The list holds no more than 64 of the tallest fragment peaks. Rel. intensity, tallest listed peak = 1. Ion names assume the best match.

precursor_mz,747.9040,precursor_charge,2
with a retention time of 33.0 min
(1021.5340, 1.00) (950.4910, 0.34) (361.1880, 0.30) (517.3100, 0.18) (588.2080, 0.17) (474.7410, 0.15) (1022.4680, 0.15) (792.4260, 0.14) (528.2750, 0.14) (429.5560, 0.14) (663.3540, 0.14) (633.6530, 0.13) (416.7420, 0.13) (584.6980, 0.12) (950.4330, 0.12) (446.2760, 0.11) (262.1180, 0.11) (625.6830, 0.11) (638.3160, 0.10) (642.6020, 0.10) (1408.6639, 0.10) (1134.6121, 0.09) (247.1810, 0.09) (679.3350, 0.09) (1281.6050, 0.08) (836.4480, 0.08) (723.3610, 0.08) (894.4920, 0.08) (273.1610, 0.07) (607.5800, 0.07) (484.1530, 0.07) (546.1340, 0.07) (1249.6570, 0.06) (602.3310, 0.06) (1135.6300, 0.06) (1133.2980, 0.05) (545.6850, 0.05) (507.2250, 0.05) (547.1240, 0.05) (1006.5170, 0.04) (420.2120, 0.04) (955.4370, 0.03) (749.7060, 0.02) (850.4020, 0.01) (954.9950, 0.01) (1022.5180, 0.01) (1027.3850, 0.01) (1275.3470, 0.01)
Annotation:
723.3610  y(6)
836.4480  y(7) +I
950.4910  y(9) +GG
1021.5340  y(10) +A
1134.6121  y(11) +I
361.1880  b(3) +VFN
602.3310  b(6) +IAG
528.2750  b(5)-NH3
Best hit: VFNIAGGINEYAVK
Confidence: 0.90
Mods: none | Molecular formula: C69H107N17O20 | Calculated mass: 1493.7878 Da | Matched intensity: 39% | Stretches of unproven order: V1-N3, N9-K14

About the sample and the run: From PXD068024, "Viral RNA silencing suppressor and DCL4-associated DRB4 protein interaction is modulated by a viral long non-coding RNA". The sample analysed here came from Nicotiana benthamiana. Proteolysis: trypsin.